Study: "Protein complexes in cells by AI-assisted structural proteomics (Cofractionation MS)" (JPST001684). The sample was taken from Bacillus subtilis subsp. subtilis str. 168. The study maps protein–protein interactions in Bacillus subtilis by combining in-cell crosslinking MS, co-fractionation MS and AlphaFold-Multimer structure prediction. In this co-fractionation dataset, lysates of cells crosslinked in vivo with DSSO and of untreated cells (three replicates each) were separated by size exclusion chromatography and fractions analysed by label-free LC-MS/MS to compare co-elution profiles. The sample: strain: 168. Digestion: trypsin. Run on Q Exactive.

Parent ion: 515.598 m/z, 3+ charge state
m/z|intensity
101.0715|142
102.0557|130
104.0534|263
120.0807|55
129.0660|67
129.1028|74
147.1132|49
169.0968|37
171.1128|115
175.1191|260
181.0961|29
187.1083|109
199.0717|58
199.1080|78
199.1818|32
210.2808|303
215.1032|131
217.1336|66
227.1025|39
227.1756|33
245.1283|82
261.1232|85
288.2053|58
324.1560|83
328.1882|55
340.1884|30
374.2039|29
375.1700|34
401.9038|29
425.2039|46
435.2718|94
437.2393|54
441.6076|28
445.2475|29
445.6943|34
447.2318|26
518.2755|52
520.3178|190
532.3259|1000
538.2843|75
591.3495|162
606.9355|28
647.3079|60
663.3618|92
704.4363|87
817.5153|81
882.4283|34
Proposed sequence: TPPELSEQMPFIR - 0.99
Modified residues: none | Backbone bonds with an ion: 8 of 12 | Protein: DNA polymerase I (polA, O34996) | Residues: 82-94 | Neutral mass: 1543.772 Da | Order not shown by the fragments: T1-P2, P3-E4, S6-Q8
Fragment matches: Q immonium 101.0715, E immonium 102.0557, M immonium 104.0534, F immonium 120.0807, a2 171.1128, y1 175.1191, b2-H2O 181.0961, b2 199.1080, internal PF-CO 217.1336, internal PE 227.1025, internal PF 245.1283, y2 288.2053, internal PPE 324.1560, internal PEL 340.1884, b4 425.2039, y3 435.2718, internal PPEL 437.2393, y4 532.3259, b5 538.2843, y5 663.3618, b8 882.4283